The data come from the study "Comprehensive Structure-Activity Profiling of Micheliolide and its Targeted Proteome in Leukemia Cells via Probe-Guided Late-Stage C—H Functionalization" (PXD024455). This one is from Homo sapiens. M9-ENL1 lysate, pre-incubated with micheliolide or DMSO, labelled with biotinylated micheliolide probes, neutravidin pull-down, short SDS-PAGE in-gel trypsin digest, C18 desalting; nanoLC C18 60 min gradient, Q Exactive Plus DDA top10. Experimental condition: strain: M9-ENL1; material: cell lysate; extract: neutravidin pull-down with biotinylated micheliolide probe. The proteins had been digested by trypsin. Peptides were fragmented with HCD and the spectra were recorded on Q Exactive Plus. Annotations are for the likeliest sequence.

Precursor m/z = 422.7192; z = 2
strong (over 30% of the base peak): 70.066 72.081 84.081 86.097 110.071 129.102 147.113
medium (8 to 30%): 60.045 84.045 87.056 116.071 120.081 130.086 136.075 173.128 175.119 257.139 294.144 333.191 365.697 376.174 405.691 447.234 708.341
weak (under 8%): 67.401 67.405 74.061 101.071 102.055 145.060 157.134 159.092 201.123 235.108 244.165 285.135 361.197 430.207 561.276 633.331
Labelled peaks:
mz,ion
60.05,Imm-S
70.07,Imm-P
72.08,Imm-V
84.08,Imm-K-17
87.06,a1
129.10,y1-18
130.09,y1-17
147.11,y1
159.09,Imm-W
333.19,y2
365.70,y6^2
430.21,y3-17
447.23,y3
633.33,y5
Leading candidate: NPSVNWK
Reliability: almost certain
Calculated monoisotopic mass: 843.4239 Da
Precursor mass error: -0.1 ppm
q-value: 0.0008
From protein: Exportin-2 (CSE1L, P55060)
Protein positions: 419-425
Stretches of unproven order: S3-V4